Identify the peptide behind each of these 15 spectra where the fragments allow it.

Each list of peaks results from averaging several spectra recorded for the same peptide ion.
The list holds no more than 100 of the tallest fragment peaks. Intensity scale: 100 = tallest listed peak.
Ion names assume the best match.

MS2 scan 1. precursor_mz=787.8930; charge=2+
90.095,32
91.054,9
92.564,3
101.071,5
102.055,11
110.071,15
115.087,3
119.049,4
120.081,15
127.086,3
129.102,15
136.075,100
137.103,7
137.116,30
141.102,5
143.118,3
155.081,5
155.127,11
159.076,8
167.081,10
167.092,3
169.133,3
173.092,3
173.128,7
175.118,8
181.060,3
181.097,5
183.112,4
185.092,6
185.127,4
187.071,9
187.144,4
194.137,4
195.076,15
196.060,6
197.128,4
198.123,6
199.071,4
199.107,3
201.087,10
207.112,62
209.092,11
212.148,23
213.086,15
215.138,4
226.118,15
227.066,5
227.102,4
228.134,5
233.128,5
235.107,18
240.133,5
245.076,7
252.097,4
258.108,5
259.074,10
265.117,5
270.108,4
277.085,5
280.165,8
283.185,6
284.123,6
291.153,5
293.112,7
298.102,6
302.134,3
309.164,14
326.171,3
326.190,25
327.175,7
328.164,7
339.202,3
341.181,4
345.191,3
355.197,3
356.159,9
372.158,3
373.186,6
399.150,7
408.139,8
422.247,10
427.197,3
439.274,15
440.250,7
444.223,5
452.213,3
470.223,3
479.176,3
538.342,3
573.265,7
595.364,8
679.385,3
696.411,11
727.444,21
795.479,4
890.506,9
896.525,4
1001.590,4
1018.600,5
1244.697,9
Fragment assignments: y1 +K[+8.0142] = 155.127, y2 +G = 212.148, y3 +N = 326.190, y4 +I = 439.274, y5 +V = 538.342, y6 +G = 595.364, y7 +T = 696.411, y8 +V = 795.479, y9 +T = 896.525, b2 +AY = 235.107, b4 +ED = 479.176, y1-H2O = 137.116, y2-H2O = 194.137, y3-NH3 = 309.164, y4-NH3 = 422.247, y7-NH3 = 679.385, y9-NH3^2 = 440.250, a2 = 207.112, internal-AET-H2O = 284.123, internal-AET = 302.134, internal-YED = 408.139, imm(E) = 102.055, imm(Y) = 136.075
Proposed sequence: AYEDAETVTGVINGK[+8.0142]
Est. probability: 0.99

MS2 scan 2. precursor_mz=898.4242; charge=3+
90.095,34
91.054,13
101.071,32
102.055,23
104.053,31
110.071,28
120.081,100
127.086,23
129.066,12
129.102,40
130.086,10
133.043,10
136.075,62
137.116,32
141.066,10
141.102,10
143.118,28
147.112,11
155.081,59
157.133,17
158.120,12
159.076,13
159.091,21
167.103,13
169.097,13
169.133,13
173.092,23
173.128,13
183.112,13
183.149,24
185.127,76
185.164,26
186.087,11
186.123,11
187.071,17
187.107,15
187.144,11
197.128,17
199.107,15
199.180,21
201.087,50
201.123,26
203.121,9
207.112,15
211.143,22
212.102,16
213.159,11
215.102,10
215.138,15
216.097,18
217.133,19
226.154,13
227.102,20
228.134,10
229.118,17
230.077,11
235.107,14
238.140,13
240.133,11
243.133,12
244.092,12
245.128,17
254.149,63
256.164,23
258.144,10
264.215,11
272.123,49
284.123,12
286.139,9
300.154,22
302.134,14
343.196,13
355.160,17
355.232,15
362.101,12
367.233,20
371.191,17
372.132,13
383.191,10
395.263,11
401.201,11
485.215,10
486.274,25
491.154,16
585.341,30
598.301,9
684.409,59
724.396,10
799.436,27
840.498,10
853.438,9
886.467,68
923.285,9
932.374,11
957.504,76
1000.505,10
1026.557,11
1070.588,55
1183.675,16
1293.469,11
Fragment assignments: b2 +AE = 201.087, b3 +A = 272.123, b4 +V = 371.191, b9 = 932.374, b12 +MDD = 1293.469, a2 = 173.092, a4 = 343.196, imm(Q) = 101.071, imm(E) = 102.055, imm(M) = 104.053, imm(C(cam)) = 133.043
Proposed sequence: AEAVC[+57.0215]SQDAMDDIILASDVVM[+57.0215]VAR[+57.0215]
Est. probability: 0.55

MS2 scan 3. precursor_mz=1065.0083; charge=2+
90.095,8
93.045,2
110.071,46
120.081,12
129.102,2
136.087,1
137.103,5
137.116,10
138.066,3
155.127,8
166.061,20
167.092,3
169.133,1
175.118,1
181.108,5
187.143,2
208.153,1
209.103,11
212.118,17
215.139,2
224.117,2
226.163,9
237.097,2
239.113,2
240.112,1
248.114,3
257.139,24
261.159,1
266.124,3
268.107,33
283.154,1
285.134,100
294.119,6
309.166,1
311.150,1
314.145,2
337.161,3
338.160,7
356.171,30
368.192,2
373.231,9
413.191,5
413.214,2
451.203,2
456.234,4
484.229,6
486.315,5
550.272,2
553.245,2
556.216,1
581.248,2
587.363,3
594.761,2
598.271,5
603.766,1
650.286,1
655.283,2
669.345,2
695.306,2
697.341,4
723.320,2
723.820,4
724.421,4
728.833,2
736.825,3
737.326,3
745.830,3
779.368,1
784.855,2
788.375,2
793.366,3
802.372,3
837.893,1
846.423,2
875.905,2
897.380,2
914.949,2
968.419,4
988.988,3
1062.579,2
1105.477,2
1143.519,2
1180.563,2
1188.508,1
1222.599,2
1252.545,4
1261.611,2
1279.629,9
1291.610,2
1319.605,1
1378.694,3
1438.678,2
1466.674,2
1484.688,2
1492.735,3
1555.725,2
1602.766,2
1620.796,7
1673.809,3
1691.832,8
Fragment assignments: b2 +FH = 285.134, b3 +A = 356.171, b4 +G = 413.191, b5 +A = 484.229, b6 +N = 598.271, b7 +V = 697.341, y1-H2O = 129.102, b3-H2O = 338.160, b6-NH3 = 581.248, a2 = 257.139, a5 = 456.234, a7 = 669.345, internal-HA-CO = 181.108, internal-TL-CO = 187.143, internal-HA = 209.103, internal-TL = 215.139, internal-LF = 261.159, internal-HAG = 266.124, internal-AGAN = 314.145, internal-HAGA = 337.161, imm(H) = 110.071, imm(F) = 120.081
Proposed sequence: FHAGANVGC[+57.0215]GR[+57.0215]D[+57.0215]H[+57.0215]TLFAK
Est. probability: 0.80
Alternatives: FHAGANVGC[+57.0215]GR[+57.0215]DH[+57.0215]TLFAK[+57.0215] (prob. 0.05)

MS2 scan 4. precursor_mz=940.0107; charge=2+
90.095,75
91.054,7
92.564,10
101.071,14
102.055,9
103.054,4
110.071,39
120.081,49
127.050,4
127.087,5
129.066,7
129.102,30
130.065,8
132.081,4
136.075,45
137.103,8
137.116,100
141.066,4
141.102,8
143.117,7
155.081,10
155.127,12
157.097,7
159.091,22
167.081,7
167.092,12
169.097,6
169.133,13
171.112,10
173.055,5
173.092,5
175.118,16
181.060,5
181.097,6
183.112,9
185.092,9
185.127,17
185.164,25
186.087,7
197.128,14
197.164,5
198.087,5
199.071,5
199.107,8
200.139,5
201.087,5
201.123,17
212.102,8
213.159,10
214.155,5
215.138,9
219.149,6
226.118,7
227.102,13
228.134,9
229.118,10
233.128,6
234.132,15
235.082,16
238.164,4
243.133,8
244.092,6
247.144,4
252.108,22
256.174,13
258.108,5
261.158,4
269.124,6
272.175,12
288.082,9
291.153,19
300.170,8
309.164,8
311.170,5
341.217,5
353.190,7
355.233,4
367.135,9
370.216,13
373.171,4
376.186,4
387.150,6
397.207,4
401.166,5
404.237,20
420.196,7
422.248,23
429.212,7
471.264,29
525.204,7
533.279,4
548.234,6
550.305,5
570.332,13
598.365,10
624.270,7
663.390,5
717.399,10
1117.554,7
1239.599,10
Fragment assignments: y1 +K[+8.0142] = 155.127, y2 +T = 256.174, y3 +N = 370.216, y4 +T = 471.264, y5 +V = 570.332, y6 +F = 717.399, y10 = 1117.554, b2 +GD = 173.055, b3 +K[+8.0142] = 309.164, b4 +I = 422.248, b5 +Q = 550.305, b6 +L = 663.390, y1-H2O = 137.116, y2-H2O = 238.164, y3-NH3 = 353.190, b3-H2O = 291.153, b4-H2O = 404.237, b5-NH3 = 533.279, internal-GDD = 288.082, internal-QLV = 341.217, internal-IQL = 355.233, internal-DLF = 376.186, internal-VGDD = 387.150, internal-GDDL = 401.166, imm(Q) = 101.071, imm(F) = 120.081
Proposed sequence: GDK[+8.0142]IQLVGDDLFVTNTK[+8.0142]
Est. probability: 0.99

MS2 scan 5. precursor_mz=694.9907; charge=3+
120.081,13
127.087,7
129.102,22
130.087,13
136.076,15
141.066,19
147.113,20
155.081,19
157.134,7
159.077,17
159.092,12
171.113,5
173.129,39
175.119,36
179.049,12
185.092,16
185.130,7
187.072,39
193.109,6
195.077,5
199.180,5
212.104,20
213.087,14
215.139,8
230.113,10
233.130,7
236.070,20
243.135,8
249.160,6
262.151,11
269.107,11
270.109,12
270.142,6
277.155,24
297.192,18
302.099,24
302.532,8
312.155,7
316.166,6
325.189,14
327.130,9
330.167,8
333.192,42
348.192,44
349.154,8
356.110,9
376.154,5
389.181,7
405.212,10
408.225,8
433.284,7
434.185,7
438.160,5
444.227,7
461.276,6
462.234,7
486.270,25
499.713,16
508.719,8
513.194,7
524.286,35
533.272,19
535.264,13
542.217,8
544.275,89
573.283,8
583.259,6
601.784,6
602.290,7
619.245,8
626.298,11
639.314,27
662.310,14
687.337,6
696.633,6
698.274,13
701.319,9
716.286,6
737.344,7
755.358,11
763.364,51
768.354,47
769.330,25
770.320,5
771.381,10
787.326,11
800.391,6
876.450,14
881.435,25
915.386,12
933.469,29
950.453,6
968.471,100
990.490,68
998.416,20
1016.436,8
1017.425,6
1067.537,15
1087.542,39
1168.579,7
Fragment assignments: y1 +R = 175.119, y2 +S = 262.151, y4 +YV = 524.286, y5 +D = 639.314, y6 +E = 768.354, y7 +L = 881.435, y8 +S = 968.471, y9 +V = 1067.537, y10 +T = 1168.579, y14^2 = 771.381, b5 = 542.217, b7 +SS = 716.286, b8 +A = 787.326, b9 +Q = 915.386, b10 +T = 1016.436, b10^2 = 508.719, b12^2 +VS = 601.784, y8-H2O = 950.453, b7-H2O = 698.274, b8-H2O = 769.330, b10-H2O = 998.416, b10-H2O^2 = 499.713, internal-SLE-H2O = 312.155, internal-SLE = 330.167, imm(Y) = 136.076, b12^2 iso1 = 602.290, b8-H2O iso1 = 770.320, b10 iso1 = 1017.425
Proposed sequence: STHTDSSAQTVSLEDYVSR
Est. probability: 0.99

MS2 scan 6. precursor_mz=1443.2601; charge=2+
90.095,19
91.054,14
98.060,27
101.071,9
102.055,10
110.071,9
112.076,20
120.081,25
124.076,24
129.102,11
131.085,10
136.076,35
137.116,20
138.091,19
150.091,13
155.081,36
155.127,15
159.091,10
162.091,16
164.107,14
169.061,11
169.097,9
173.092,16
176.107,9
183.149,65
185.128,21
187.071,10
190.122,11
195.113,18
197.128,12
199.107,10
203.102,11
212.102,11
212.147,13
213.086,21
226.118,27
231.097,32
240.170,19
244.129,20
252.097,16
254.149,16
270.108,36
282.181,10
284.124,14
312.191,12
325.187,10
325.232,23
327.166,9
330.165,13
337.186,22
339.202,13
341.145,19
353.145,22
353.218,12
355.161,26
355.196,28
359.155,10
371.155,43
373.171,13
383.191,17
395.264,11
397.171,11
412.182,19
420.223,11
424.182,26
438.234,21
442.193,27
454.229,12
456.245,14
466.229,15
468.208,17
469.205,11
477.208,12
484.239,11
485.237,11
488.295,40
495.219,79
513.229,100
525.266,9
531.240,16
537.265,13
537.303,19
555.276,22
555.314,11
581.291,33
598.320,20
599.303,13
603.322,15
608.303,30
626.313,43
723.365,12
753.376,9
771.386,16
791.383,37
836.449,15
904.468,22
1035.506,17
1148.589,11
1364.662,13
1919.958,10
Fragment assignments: y1 +K[+8.0142] = 155.127, y3 +GL = 325.232, y4 +Y = 488.295, y5 +D = 603.322, y7 +GM = 791.383, y8 +L = 904.468, y9 +M = 1035.506, y10 +L = 1148.589, y12 +SE = 1364.662, b3 +AAT = 244.129, b4 +E = 373.171, b6 +GT = 531.240, y1-H2O = 137.116, b3-H2O = 226.118, b4-H2O = 355.161, b5-H2O = 412.182, b6-H2O = 513.229, b7-H2O = 626.313, b8-H2O = 723.365, b9-H2O = 836.449, internal-TIP = 312.191, internal-SEL = 330.165, internal-PGIS = 355.196, internal-ATEG = 359.155, internal-PGIST = 456.245, internal-PGISTV = 555.314, imm(E) = 102.055, imm(Y) = 136.076
Proposed sequence: AATEGTIPLIPGISTVSELMLGMDYGLK[+8.0142]
Est. probability: 0.90

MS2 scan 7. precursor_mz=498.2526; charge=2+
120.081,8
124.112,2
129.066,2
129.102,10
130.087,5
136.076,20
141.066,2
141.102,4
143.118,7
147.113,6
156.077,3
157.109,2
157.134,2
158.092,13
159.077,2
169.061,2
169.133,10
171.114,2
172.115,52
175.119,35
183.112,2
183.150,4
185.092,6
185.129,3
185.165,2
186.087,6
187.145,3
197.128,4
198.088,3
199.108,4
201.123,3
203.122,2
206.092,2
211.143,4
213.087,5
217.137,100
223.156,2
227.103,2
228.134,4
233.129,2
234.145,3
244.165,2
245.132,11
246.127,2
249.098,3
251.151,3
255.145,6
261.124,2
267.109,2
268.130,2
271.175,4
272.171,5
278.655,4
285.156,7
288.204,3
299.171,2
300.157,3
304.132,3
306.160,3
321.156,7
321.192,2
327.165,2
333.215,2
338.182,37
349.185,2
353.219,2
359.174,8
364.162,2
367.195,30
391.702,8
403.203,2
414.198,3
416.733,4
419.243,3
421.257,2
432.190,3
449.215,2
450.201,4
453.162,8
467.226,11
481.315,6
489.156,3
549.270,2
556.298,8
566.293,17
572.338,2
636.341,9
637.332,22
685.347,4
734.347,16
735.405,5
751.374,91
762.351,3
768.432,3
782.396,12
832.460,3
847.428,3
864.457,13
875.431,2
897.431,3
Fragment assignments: y1 +R = 175.119, y2 +Y = 338.182, y3 +E = 467.226, y4 +V = 566.293, y5 +A = 637.332, y6 +N = 751.374, y7 +I = 864.457, b2 +MI = 245.132, b3 +N = 359.174, y1-H2O = 157.109, y1-NH3 = 158.092, y2-NH3 = 321.156, y3-H2O = 449.215, y3-NH3 = 450.201, y4-NH3 = 549.270, y6-NH3 = 734.347, y7-NH3 = 847.428, a2 = 217.137, internal-AV-CO = 143.118, internal-AV = 171.114, internal-NA = 186.087, internal-IN = 228.134, internal-NAV = 285.156, internal-INA = 299.171, internal-AVE = 300.157, internal-NAVE = 414.198, imm(Y) = 136.076
Proposed sequence: MINAVEYR
Est. probability: 0.99

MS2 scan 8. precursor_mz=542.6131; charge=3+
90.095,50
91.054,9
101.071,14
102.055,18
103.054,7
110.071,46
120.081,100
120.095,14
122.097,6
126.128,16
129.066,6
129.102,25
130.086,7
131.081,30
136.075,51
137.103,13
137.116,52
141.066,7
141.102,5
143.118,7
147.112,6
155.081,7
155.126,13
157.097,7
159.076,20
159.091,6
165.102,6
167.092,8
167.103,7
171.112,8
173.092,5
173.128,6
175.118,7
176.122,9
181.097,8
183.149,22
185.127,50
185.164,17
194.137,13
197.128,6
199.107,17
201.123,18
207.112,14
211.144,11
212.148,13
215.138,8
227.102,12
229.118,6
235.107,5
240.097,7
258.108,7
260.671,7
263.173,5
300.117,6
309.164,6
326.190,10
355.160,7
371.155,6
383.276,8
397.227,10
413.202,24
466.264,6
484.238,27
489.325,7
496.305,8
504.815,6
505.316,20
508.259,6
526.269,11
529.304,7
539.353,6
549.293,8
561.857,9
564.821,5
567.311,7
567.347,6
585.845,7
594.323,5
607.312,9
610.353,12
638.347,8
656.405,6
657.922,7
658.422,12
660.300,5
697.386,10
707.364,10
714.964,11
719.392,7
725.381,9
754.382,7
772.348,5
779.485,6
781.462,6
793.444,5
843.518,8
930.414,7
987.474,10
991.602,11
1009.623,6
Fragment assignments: y1 +K[+8.0142] = 155.126, y2 +G = 212.148, y3 +N = 326.190, y4 +A = 397.227, y5 +E = 526.269, y7 +DI = 754.382, b4 = 466.264, b5 +T = 567.311, b6 +A = 638.347, b7 +S = 725.381, b9 +FD = 987.474, y1-H2O = 137.116, y2-H2O = 194.137, y3-NH3 = 309.164, y5-H2O = 508.259, b2-NH3 = 263.173, b7-H2O = 707.364, a6 = 610.353, a7 = 697.386, imm(E) = 102.055, imm(F) = 120.081
Proposed sequence: LR[+10.0083]GETASFDIEANGK[+8.0142]
Est. probability: 0.99

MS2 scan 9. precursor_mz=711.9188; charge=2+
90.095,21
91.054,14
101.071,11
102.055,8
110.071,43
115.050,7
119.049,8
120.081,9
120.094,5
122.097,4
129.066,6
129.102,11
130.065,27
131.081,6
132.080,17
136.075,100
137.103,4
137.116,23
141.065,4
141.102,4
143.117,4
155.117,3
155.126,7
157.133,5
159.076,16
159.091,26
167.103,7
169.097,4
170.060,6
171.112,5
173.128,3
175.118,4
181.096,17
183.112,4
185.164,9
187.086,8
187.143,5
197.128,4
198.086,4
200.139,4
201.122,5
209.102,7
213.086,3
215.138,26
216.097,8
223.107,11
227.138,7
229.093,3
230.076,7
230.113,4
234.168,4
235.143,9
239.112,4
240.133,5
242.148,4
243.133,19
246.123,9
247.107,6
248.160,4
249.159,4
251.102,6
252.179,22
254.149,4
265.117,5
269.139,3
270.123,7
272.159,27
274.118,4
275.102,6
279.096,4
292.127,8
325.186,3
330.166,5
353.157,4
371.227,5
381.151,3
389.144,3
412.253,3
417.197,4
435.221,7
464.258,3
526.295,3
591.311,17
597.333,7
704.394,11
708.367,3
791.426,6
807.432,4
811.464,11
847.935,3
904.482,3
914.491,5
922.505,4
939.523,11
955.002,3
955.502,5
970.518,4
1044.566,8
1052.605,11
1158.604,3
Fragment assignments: y4 = 412.253, y5 +N = 526.295, y6 +A = 597.333, y8 +TL = 811.464, y9 +Q = 939.523, y10 +I = 1052.605, b2 +SA = 159.076, b3 +L = 272.159, b4 +V = 371.227, b2-H2O = 141.065, b3-H2O = 254.149, a2 = 131.081, imm(Q) = 101.071
Proposed sequence: SALVIQTLANGAVR[+10.0083]
Est. probability: 0.90

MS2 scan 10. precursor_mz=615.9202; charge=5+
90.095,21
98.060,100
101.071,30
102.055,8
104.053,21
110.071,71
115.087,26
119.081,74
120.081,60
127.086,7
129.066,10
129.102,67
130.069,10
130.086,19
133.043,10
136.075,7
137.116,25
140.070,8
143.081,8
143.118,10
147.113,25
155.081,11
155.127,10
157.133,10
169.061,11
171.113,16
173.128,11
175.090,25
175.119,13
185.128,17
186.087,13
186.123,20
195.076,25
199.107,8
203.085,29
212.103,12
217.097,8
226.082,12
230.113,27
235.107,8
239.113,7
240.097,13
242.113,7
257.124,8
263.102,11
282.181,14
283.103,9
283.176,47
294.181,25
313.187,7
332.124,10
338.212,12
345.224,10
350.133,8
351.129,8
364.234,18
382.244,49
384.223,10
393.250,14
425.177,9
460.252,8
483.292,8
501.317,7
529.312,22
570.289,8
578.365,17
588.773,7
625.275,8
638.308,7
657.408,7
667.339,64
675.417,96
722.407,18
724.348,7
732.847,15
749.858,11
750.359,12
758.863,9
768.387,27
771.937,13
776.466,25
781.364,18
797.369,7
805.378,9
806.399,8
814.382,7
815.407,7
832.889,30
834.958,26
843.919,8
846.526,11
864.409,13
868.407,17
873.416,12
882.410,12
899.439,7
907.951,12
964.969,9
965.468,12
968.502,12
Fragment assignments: y1 +K = 147.113, y2 +F = 294.181, y3 +V = 393.250, y5 +GK = 578.365, y6 +P = 675.417, y6^2 = 338.212, y7 +T = 776.466, b2 +TQ = 230.113, b12^2 = 625.275, b17^2 = 873.416, y1-H2O = 129.102, y1-NH3 = 130.086, b2-H2O = 212.103, b17-H2O^2 = 864.409, internal-PGS = 242.113, internal-PGK = 283.176, internal-I[+14.0157]GQ = 313.187, internal-PGKV = 382.244, internal-TPGK = 384.223, internal-DATH = 425.177, internal-PGKVF = 529.312, imm(Q) = 101.071, imm(H) = 110.071, imm(F) = 120.081
Proposed sequence: TQDATHGNSLSHRVPGSI[+14.0157]GQNQTPGKVFK
Est. probability: 0.90

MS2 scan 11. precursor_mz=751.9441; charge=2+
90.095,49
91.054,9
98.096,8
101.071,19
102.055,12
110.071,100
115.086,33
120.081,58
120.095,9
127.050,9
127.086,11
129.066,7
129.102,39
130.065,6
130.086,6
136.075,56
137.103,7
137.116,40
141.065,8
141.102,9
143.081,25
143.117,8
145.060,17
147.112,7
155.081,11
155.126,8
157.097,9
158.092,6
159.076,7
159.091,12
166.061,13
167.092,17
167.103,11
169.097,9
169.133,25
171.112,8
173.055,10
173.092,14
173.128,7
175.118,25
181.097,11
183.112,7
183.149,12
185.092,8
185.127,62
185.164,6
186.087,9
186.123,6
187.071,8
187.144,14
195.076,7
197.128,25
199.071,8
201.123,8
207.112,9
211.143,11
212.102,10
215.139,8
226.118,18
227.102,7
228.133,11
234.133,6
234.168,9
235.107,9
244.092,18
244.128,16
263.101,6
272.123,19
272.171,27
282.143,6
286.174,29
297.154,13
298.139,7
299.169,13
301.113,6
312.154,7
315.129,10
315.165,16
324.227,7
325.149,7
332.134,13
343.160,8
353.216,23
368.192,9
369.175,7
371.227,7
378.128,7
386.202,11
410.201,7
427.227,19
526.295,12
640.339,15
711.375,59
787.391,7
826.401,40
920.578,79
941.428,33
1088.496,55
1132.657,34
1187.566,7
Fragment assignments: y1 +R[+10.0083] = 185.127, y8 = 920.578, y10 +PD = 1132.657, b2 +K[+8.0142]P = 234.168, b3 +H = 371.227, b3-H2O = 353.216, imm(E) = 102.055, imm(H) = 110.071
Proposed sequence: K[+8.0142]PHPDPLLLVAER[+10.0083]
Est. probability: 0.90

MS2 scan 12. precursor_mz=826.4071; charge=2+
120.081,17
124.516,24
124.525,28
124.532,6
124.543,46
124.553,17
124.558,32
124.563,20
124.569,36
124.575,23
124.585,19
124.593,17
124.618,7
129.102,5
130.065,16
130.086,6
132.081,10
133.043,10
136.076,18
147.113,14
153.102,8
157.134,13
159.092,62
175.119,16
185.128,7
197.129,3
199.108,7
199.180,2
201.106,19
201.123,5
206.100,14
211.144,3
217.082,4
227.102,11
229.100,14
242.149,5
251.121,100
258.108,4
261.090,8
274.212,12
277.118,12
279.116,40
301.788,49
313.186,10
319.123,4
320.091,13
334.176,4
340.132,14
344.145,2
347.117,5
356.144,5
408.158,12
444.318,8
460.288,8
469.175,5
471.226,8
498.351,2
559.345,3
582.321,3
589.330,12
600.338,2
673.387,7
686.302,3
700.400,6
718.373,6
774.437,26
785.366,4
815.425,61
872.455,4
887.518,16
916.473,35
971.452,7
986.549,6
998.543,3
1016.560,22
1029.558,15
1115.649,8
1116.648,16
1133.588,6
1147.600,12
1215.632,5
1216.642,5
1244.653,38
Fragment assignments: y1 +K = 147.113, y5 = 559.345, y6 +N = 673.387, y7 +T = 774.437, y8 +L = 887.518, y9 +E = 1016.560, y10 +M = 1147.600, y11 +P = 1244.653, b2 +MF = 279.116, b3 +E = 408.158, y1-H2O = 129.102, y1-NH3 = 130.086, y9-H2O = 998.543, a2 = 251.121, internal-PMEL = 471.226, imm(F) = 120.081
Proposed sequence: MFEPMELTND[+14.0157]AVIK
Est. probability: 0.95
Alternatives: MFEPMELTNDAVIK[+14.0157] (prob. 0.05)

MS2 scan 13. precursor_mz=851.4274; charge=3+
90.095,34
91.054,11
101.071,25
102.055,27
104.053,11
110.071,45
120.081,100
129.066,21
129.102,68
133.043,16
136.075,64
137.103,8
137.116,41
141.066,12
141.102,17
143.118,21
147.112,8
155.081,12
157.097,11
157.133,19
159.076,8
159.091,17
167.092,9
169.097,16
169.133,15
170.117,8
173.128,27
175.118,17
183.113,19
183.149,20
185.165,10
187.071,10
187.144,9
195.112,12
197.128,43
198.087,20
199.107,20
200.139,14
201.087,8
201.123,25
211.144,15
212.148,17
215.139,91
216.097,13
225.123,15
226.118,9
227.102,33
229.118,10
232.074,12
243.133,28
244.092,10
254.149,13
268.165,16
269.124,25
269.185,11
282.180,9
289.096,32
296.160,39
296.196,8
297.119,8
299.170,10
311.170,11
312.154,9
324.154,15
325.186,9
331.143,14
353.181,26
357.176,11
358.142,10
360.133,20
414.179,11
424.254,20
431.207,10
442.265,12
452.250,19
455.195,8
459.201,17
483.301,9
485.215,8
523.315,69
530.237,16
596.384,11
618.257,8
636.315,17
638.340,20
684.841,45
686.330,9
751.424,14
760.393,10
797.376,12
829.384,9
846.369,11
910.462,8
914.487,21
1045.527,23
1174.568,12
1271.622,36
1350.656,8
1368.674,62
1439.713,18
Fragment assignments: y4 = 523.315, y5 +D = 638.340, y6 +I = 751.424, y7 +Y = 914.487, y8 +M = 1045.527, y9 +E = 1174.568, y10 +P = 1271.622, y10^2 = 636.315, y11 +P = 1368.674, y11^2 = 684.841, y12 +A = 1439.713, b2 +EL = 243.133, y11-H2O = 1350.656, b2-H2O = 225.123, b3-H2O = 296.160, b4-H2O = 353.181, b5-H2O = 452.250, a1 = 102.055, a2 = 215.139, internal-IAP = 282.180, internal-AGVA = 299.170, internal-PPE = 324.154, internal-PEM = 358.142, internal-PPEM = 455.195, internal-PPEMY = 618.257, imm(M) = 104.053, imm(Y) = 136.075
Proposed sequence: ELAGVAGC[+58.0055]AVAIAPPEMYIDMAK[+8.0142]R[+10.0083]
Est. probability: 0.90

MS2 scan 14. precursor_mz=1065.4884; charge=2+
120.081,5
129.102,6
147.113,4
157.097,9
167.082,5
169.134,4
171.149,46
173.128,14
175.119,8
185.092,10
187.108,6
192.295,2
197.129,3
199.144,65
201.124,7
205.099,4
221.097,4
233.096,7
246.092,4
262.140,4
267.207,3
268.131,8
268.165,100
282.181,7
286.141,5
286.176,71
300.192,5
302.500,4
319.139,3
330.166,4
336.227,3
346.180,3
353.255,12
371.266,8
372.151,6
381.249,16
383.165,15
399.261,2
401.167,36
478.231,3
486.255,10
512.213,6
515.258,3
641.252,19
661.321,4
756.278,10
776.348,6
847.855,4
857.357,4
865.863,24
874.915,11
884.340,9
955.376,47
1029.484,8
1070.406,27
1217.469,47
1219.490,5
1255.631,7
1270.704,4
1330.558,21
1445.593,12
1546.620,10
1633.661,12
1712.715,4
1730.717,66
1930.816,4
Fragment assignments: y1 +R = 175.119, b2 +VV = 199.144, b3 +S = 286.176, b4 +L = 399.261, y14-H2O^2 = 857.357, b3-H2O = 268.165, b4-H2O = 381.249, a2 = 171.149, a4 = 371.266, internal-PST-H2O = 268.131, internal-VSL-H2O = 282.181, internal-PST = 286.141, internal-VSL = 300.192, internal-TDI = 330.166, internal-PSTD = 401.167, internal-PSTDIF = 661.321, imm(F) = 120.081
Proposed sequence: VVSLPSTDIFDAQD[+45.9877]EEYR
Est. probability: 0.60

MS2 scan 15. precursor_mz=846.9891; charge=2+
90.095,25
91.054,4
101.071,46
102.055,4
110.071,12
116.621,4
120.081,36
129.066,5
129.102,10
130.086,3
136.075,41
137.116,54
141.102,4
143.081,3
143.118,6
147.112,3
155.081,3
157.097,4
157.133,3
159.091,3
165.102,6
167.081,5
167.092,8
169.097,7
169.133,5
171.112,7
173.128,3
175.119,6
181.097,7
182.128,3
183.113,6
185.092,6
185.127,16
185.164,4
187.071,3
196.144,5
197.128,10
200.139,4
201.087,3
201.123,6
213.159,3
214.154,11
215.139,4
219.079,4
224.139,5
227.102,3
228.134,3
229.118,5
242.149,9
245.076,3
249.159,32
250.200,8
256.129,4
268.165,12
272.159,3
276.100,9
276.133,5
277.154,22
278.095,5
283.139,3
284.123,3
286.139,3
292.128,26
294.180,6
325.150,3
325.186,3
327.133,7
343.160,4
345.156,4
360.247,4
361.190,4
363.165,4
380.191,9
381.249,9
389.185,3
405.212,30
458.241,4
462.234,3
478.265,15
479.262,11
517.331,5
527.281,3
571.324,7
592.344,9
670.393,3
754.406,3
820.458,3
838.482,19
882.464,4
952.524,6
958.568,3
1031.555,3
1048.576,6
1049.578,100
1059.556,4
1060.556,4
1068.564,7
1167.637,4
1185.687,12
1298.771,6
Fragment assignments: y1 +R = 175.119, b2 +IY = 277.154, b3 +Q = 405.212, a2 = 249.159, p-NH3^2 = 838.482, imm(Q) = 101.071, imm(Y) = 136.075
Proposed sequence: IYQLK[+8.0142]PNPAVLIC[+57.0215]R
Est. probability: 0.60

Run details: The sample was prepared from Escherichia coli. Method used for fragmentation: HCD.